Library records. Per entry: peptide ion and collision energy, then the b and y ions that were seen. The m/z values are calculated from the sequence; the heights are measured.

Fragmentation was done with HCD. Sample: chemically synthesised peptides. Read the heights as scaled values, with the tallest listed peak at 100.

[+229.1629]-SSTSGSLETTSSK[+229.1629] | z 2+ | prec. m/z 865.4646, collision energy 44
317.202 (87) (b1)
404.234 (73) (b2)
463.308 (60) (y2)
505.282 (61) (b3)
550.340 (68) (y3)
592.314 (40) (b4)
649.335 (52) (b5)
651.387 (41) (y4)
736.367 (100) (b6)
752.435 (43) (y5)
849.452 (41) (b7)
881.478 (18) (y6)
978.494 (45) (b8)
994.562 (8) (y7)
1079.542 (9) (b9)
1138.615 (10) (y9)

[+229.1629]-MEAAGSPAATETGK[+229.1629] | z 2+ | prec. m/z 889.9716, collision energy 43
361.211 (54) (b1)
376.276 (23) (y1)
433.297 (36) (y2)
490.253 (100) (b2)
534.345 (37) (y3)
561.290 (61) (b3)
632.328 (40) (b4)
663.387 (15) (y4)
689.349 (43) (b5)
764.435 (17) (y5)
776.381 (34) (b6)
835.472 (14) (y6)
873.434 (3) (b7)
906.509 (4) (y7)
944.471 (10) (b8)
1003.562 (19) (y8)
1015.508 (6) (b9)
1090.594 (3) (y9)
1116.556 (2) (b10)
1147.616 (4) (y10)
1218.653 (3) (y11)
1245.598 (2) (b11)
1289.690 (2) (y12)

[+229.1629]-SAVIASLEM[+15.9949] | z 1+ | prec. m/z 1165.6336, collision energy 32
166.053 (2) (y1)
295.096 (5) (y2)
317.202 (11) (b1)
388.239 (39) (b2)
487.308 (100) (b3)
600.392 (89) (b4)
671.429 (78) (b5)
758.461 (58) (b6)
871.545 (24) (b7)
1000.588 (38) (b8)

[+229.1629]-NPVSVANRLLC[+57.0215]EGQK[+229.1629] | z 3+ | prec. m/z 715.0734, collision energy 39
344.213 (100) (b1)
376.276 (44) (y1)
441.266 (8) (b2)
504.334 (5) (y2)
534.312 (10) (b8^2+)
540.334 (15) (b3)
561.356 (31) (y3)
590.854 (2) (b9^2+)
616.853 (3) (y8^2+)
627.366 (15) (b4)
690.398 (13) (y4)
709.393 (20) (y10^2+)
726.435 (11) (b5)
758.927 (2) (y11^2+)
791.932 (3) (b12^2+)
797.472 (8) (b6)
802.443 (8) (y12^2+)
850.429 (15) (y5)
851.977 (3) (y13^2+)
884.472 (3) (b14^2+)
900.504 (36) (y14^2+)
911.515 (3) (b7)
963.513 (10) (y6)
1076.597 (5) (y7)

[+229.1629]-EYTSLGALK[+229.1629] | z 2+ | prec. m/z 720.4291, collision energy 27
359.213 (93) (b1)
376.276 (90) (y1)
489.360 (33) (y2)
522.276 (50) (b2)
560.397 (23) (y3)
617.418 (100) (y4)
623.324 (50) (b3)
710.356 (43) (b4)
730.502 (43) (y5)
817.534 (50) (y6)
823.440 (57) (b5)
880.461 (27) (b6)
918.582 (43) (y7)
951.498 (40) (b7)
1064.583 (37) (b8)
1081.646 (53) (y8)

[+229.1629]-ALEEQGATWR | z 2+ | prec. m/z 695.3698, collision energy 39
175.119 (100) (y1)
301.207 (93) (b1)
361.198 (20) (y2)
414.291 (45) (b2)
462.246 (8) (y3)
533.283 (5) (y4)
543.334 (47) (b3)
590.305 (13) (y5)
672.377 (36) (b4)
718.363 (25) (y6)
800.435 (16) (b5)
847.406 (18) (y7)
857.457 (24) (b6)
928.494 (21) (b7)
976.448 (12) (y8)
1029.541 (13) (b8)
1089.532 (16) (y9)

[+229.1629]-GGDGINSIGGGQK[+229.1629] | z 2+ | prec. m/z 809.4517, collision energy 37
287.192 (11) (b1)
344.213 (8) (b2)
376.276 (37) (y1)
459.240 (100) (b3)
504.334 (9) (y2)
516.262 (27) (b4)
561.356 (14) (y3)
618.377 (19) (y4)
629.346 (20) (b5)
675.399 (64) (y5)
743.389 (26) (b6)
788.483 (15) (y6)
830.421 (27) (b7)
875.515 (16) (y7)
943.505 (13) (b8)
989.558 (16) (y8)
1000.526 (8) (b9)
1057.548 (5) (b10)
1102.642 (2) (y9)
1114.569 (5) (b11)
1159.663 (22) (y10)
1242.628 (5) (b12)
1274.690 (1) (y11)
1331.712 (2) (y12)

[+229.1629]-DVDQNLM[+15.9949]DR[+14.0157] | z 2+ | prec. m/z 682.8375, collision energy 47
189.135 (100) (y1)
304.162 (16) (y2)
345.197 (77) (b1)
444.266 (26) (b2)
559.292 (95) (b3)
687.351 (38) (b4)
801.394 (38) (b5)
914.478 (5) (b6)

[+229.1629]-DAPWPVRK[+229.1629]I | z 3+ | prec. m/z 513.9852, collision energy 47
345.197 (56) (b1)
416.234 (100) (b2)
421.295 (6) (y5^2+)
489.360 (15) (y2)
513.287 (21) (b3)
514.334 (9) (y6^2+)
526.298 (2) (b7^2+)
562.861 (7) (y7^2+)
598.379 (13) (y8^2+)
645.461 (1) (y3)
699.366 (20) (b4)
841.582 (5) (y5)
895.488 (1) (b6)

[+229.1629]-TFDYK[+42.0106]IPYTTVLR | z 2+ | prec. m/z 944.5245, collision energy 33
175.119 (45) (y1)
288.203 (6) (y2)
331.218 (41) (b1)
387.271 (4) (y3)
478.286 (14) (b2)
488.319 (5) (y4)
520.287 (3) (b6^2+)
589.367 (3) (y5)
593.313 (100) (b3)
752.430 (1) (y6)
756.377 (10) (b4)
849.483 (40) (y7)
926.482 (38) (b5)
962.567 (10) (y8)
1039.566 (33) (b6)
1132.672 (5) (y9)
1295.736 (14) (y10)
1410.763 (2) (y11)
1557.831 (2) (y12)

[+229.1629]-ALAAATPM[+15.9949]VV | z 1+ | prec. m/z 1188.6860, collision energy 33
301.207 (13) (b1)
364.190 (3) (y3)
414.291 (26) (b2)
461.243 (13) (y4)
485.328 (36) (b3)
556.366 (57) (b4)
562.291 (3) (y5)
627.403 (83) (b5)
728.450 (100) (b6)
825.503 (1) (b7)
972.539 (4) (b8)
1071.607 (3) (b9)

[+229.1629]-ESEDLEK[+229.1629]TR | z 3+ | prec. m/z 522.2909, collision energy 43
175.119 (60) (y1)
276.167 (5) (y2)
317.216 (19) (y3^2+)
359.213 (22) (b1)
381.737 (4) (y4^2+)
438.279 (100) (y5^2+)
446.245 (14) (b2)
495.793 (12) (y6^2+)
575.287 (23) (b3)
603.830 (16) (y8^2+)
645.353 (13) (b7^2+)
690.314 (97) (b4)
803.398 (13) (b5)
932.441 (9) (b6)

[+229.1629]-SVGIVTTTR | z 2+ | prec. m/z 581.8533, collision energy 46
175.119 (62) (y1)
276.167 (11) (y2)
317.202 (42) (b1)
377.214 (7) (y3)
416.271 (17) (b2)
473.292 (100) (b3)
478.262 (7) (y4)
577.330 (5) (y5)
586.376 (89) (b4)
685.445 (25) (b5)
690.414 (2) (y6)
747.436 (10) (y7)
786.492 (6) (b6)
846.504 (6) (y8)